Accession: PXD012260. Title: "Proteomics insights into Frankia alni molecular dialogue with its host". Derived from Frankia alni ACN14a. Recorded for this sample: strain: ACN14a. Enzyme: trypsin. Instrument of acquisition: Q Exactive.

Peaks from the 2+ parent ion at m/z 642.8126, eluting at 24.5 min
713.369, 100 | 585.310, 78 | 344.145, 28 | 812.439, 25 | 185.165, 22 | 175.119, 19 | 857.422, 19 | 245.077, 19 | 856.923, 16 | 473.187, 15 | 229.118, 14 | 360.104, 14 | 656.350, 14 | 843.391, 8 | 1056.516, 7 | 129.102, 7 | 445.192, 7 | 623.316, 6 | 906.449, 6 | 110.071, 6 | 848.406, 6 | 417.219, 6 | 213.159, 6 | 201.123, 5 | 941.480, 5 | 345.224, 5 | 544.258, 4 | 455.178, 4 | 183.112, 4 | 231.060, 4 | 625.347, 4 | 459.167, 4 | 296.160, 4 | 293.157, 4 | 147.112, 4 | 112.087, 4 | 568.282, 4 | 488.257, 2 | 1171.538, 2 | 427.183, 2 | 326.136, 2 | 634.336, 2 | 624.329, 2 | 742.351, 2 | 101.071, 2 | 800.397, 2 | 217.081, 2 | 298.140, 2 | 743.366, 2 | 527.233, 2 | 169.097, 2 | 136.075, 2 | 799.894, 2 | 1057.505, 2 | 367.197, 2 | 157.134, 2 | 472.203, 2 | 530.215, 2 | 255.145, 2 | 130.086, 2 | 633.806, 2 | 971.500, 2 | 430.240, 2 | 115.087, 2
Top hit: LDDEVGAPAGGAGR
P(correct): 0.99
Other possibilities: nothing close
Mods: none | Elemental formula: C52H85N17O21 | Calculated mass: 1283.6106 Da | Precursor mass error: +0.0 ppm | Share of listed intensity explained: 70% | Cleavages seen: 10 of 13 | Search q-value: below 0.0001 | Protein match: Transcriptional accessory protein (FRAAL0492, Q0RTD4) | Species: Frankia alni | Neutral mass: 1283.611 Da
Ion assignments:
713.369,y9
585.310,y7
344.145,b3
812.439,y10
175.119,y1
245.077,int. DE
473.187,b4
229.118,b2
360.104,int. DDE
656.350,y8
1056.516,y12
445.192,a4
417.219,y5
201.123,a2
941.480,y11
455.178,b4-18
231.060,int. DD
293.157,y7^2
112.087,imm R-17
568.282,y7-17
488.257,y6
1171.538,y13
326.136,b3-18
217.081,int. DE-28
169.097,int. AP
633.806,p-18^2